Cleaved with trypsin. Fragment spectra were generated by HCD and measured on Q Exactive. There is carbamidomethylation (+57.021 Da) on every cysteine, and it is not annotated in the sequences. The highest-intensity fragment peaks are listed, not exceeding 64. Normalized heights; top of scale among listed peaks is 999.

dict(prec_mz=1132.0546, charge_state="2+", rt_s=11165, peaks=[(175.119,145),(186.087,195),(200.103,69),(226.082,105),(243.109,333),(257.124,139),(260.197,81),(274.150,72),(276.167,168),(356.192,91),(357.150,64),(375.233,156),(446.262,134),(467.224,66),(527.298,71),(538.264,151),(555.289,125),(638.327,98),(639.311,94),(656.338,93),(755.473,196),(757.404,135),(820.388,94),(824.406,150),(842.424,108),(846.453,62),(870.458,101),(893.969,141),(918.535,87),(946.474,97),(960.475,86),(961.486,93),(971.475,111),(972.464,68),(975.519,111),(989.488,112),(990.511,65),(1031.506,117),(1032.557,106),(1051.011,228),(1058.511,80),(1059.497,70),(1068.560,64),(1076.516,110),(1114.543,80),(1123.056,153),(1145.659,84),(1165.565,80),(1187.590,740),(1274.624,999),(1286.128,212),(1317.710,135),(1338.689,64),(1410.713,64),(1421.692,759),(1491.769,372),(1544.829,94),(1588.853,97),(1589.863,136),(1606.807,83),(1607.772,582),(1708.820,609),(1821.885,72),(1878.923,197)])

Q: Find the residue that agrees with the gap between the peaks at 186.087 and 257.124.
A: With a residue mass of 71.037, alanine (A) matches the gap of 71.037.

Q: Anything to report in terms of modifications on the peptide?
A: No, none to report.

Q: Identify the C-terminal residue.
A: R (arginine).

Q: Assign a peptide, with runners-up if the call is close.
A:
1. GQAQGLTWFSPDEEQTLVTR: confident, 99%

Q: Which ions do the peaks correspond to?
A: y1 175.119; b2 186.087; internal QA 200.103; b3 257.124; y2 276.167; y3 375.233; b6-NH3 538.264; b6 555.289; b7-H2O 638.327; b7-NH3 639.311; b7 656.338; b8-H2O 824.406; b8 842.424; a9 961.486; b9-H2O 971.475; b9-NH3 972.464; y8 975.519; b9 989.488; b10-H2O 1058.511; b10-NH3 1059.497; b10 1076.516; p-H2O++ 1123.056; y10 1187.590; y11 1274.624; y12 1421.692; y13 1607.772; y14 1708.820; y16 1878.923